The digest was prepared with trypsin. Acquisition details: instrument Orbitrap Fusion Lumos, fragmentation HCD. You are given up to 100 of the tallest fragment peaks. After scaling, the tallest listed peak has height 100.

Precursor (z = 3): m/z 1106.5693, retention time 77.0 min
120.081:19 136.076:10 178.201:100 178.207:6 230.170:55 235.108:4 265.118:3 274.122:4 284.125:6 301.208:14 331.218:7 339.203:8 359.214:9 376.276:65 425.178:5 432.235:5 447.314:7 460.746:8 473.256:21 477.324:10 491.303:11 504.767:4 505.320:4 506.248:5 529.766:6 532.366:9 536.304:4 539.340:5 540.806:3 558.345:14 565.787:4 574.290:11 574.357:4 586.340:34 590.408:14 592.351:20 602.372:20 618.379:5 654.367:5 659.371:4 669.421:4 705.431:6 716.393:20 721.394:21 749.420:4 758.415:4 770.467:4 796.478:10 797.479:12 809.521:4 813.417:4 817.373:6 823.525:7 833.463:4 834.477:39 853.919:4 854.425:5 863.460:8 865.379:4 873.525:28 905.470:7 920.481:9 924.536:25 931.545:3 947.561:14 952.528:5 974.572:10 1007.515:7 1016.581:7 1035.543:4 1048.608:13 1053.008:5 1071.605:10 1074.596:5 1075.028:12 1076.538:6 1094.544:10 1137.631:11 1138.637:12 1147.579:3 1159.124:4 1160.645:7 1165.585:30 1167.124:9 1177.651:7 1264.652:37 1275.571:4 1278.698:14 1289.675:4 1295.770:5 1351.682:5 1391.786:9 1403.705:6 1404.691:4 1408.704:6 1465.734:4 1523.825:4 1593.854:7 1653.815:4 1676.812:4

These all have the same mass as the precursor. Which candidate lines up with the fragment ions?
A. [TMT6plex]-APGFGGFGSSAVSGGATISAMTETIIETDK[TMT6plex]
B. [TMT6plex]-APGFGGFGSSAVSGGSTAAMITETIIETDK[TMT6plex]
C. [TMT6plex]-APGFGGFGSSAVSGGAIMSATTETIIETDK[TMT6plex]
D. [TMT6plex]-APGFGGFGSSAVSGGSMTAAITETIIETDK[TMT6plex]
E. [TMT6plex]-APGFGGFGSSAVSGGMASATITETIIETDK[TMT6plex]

Answer: B
Matched b and y ions by option: 21 for A, 24 for B, 21 for C, 22 for D and 22 for E.

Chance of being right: 0.99
Peak annotations: 376.28: y1 | 230.17: tag ion | 834.48: y5 | 1264.65: b12 | 1165.59: b11 | 721.39: y4 | 592.35: y3 | 716.39: b6 | 120.08: imm. F | 301.21: b1 | 1278.70: y9 | 947.56: y6 | 1048.61: y7 | 491.30: y2 | 1094.54: b10 | 920.48: b8 | 1391.79: y10 | 863.46: b7 | 1007.52: b9 | 1177.65: y8 | 1593.85: y12 | 1408.70: b14 | 1076.54: b10-H2O | 1351.68: b13 | 274.12: internal AAM | 1653.82: b17 | 659.37: b5 | 1465.73: b15 | 1147.58: b11-H2O